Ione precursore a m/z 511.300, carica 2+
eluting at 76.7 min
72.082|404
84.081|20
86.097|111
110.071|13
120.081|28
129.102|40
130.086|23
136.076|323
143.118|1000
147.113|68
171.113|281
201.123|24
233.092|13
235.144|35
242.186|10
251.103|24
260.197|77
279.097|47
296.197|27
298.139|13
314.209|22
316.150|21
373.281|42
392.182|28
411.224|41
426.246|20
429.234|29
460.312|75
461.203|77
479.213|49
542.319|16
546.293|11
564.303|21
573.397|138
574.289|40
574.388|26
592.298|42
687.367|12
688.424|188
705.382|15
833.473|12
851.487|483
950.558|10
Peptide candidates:
  AVYDLSLLK: 0.99
PTMs: none | Elemental formula: C48H80N10O14 | Cleavages seen: 8 of 8 | Protein match: DUF1849 family protein (EHO51_11970, A0A3G8M5W7) | Neutral mass: 1020.585 Da
Identified fragments: 147.113: y1; 260.197: y2; 373.281: y3; 460.312: y4; 573.397: y5; 688.424: y6; 851.487: y7; 426.246: y7^2; 950.558: y8; 171.113: b2; 129.102: y1-H2O; 130.086: y1-NH3; 242.186: y2-H2O; 833.473: y7-H2O; 143.118: a2; 201.123: internal LS; 251.103: internal YD-CO; 279.097: internal YD; 296.197: internal LSL-H2O; 298.139: internal DLS-H2O; 314.209: internal LSL; 316.150: internal DLS; 392.182: internal YDL; 429.234: internal DLSL; 479.213: internal YDLS; 72.082: imm V; 84.081: imm K-NH3; 86.097: imm L/I; 136.076: imm Y

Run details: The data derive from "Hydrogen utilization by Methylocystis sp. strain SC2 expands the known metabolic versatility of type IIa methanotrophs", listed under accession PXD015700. Origin (species): Methylocystis hydrogenophila. The sample: strain: SC2; material: cells. The protease used was trypsin. The mass spectrometer used for acquisition was Q Exactive.